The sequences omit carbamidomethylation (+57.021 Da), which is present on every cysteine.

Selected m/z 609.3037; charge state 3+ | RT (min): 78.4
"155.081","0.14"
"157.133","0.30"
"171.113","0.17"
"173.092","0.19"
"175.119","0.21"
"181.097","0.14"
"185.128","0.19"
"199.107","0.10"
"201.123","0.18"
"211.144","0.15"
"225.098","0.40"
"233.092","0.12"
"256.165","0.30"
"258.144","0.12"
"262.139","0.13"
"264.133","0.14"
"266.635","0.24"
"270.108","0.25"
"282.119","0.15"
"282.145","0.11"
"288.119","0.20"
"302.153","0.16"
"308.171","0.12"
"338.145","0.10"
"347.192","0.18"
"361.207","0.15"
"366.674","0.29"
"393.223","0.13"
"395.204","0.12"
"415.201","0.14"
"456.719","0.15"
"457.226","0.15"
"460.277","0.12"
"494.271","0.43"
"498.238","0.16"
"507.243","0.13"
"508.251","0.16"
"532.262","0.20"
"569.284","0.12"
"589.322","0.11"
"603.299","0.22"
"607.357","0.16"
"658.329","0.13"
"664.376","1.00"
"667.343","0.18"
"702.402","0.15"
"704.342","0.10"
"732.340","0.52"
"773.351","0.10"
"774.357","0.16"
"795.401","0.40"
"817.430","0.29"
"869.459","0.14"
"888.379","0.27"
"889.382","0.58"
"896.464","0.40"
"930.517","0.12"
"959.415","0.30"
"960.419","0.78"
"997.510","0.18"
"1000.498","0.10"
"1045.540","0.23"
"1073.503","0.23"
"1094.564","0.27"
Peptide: SHGIHAEPTTMGLTFAR
Reliability: 99%
Mods: none
Theoretical neutral mass: 1824.8941 Da
Explained intensity: 41%
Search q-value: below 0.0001
From protein: Adenylosuccinate lyase (purB, Q5LR27)
Residues: 143-159
Protein's organism: Ruegeria pomeroyi
Identified fragments: 175.119 y1, 393.223 y3, 494.271 y4, 607.357 y5, 664.376 y6, 896.464 y8, 997.510 y9, 1094.564 y10, 225.098 b2, 282.119 b3, 395.204 b4, 532.262 b5, 266.635 b5^2+, 603.299 b6, 302.153 b6^2+, 732.340 b7, 366.674 b7^2+, 415.201 b8^2+, 456.719 b9-18^2+, 507.243 b10-18^2+, 704.342 a7, 308.171 internal HGI, 338.145 internal HAE

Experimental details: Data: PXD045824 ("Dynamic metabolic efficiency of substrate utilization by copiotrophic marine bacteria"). Species in the dataset: Alteromonas macleodii and Ruegeria pomeroyi DSS-3. Conditions of this sample: strain: DSS-3; material: cells; medium: acetate. Protease: trypsin. Acquisition instrument: Orbitrap Fusion.